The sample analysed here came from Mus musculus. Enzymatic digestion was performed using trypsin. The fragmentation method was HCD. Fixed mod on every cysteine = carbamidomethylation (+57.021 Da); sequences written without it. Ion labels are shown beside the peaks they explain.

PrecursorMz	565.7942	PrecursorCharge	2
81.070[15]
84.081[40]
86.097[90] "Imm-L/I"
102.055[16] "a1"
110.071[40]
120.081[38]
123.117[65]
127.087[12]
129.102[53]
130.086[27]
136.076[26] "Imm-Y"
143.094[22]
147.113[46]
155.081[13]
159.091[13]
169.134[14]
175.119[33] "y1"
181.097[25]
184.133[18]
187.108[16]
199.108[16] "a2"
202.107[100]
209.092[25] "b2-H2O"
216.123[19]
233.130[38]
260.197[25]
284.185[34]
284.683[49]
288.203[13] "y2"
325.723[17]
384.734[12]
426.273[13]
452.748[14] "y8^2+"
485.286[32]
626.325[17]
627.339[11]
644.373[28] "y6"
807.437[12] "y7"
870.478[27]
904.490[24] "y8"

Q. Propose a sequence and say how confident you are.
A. EPPYGADILR
Certainty: 0.99

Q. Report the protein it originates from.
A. Isoleucine--tRNA ligase, mitochondrial (Iars2, Q8BIJ6), residues 688 to 697.

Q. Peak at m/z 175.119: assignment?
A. The peak at m/z 175.119 belongs to y1, i.e. the last residue (R), charge 1+.

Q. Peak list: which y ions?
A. y1, y2, y6, y7 and y8.